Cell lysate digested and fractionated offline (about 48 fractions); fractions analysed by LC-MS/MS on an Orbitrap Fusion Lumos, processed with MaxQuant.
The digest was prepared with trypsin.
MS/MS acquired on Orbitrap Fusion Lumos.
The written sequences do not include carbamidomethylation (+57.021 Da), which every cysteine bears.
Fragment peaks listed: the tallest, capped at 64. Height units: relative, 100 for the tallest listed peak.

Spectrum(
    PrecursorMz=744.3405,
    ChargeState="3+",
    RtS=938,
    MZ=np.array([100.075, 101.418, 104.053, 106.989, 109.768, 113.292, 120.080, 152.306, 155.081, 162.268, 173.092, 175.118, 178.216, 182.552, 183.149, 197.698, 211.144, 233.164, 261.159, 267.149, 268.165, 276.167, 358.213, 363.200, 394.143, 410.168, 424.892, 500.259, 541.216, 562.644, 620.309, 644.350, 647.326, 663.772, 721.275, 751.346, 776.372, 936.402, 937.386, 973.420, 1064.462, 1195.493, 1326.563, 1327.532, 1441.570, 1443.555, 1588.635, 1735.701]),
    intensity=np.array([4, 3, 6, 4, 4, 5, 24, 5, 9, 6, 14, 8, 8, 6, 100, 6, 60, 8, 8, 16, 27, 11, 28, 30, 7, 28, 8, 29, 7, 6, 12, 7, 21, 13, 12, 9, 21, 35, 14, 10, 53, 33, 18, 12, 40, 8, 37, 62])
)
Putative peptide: ATIPIFFDMMQCEFHSTR, 60% or ATLPIFFDMMQCEFHSTR, 40%
The I/L forms fit the peaks equally well.
Annotation under the best match: 104.053 immonium M | 120.080 immonium F | 155.081 b2-H2O | 173.092 b2 | 175.118 y1 | 183.149 internal IP-CO | 211.144 internal IP | 233.164 internal IF-CO | 261.159 internal IF | 268.165 b3-H2O | 276.167 y2 | 358.213 internal PIF | 363.200 y3 | 394.143 internal FDM | 500.259 y4 | 620.309 internal PIFFD | 647.326 y5 | 663.772 y10 2+ | 721.275 y11 2+ | 751.346 internal PIFFDM | 776.372 y6 | 936.402 y7 | 973.420 y15 2+ | 1064.462 y8 | 1195.493 y9 | 1441.570 y11 | 1588.635 y12 | 1735.701 y13